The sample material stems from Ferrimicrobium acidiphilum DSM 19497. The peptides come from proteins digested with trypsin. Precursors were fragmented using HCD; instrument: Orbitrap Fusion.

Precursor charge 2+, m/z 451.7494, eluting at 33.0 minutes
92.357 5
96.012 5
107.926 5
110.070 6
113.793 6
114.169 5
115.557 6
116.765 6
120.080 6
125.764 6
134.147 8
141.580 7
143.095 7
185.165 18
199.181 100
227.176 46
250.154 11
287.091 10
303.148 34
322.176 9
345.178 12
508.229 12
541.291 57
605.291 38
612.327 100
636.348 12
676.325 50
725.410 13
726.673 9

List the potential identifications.
1. LIAPWM[+15.9949]R | probable, 95%

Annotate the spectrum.
a_2 (199.181); y_5-CH4SO (612.327); y_4-CH4SO (541.291); y_5 (676.325); b_2 (227.176); y_4 (605.291); y_4++ (303.148); y_6-CH4SO (725.410)

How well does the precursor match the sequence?
Error -0.2 ppm vs. calculated m/z 451.7495.

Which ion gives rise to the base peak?
m/z 199.181 is labelled a_2, which refers to the first 2 residues (LI), charge 1+, minus CO.

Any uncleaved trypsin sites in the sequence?
Count: 0.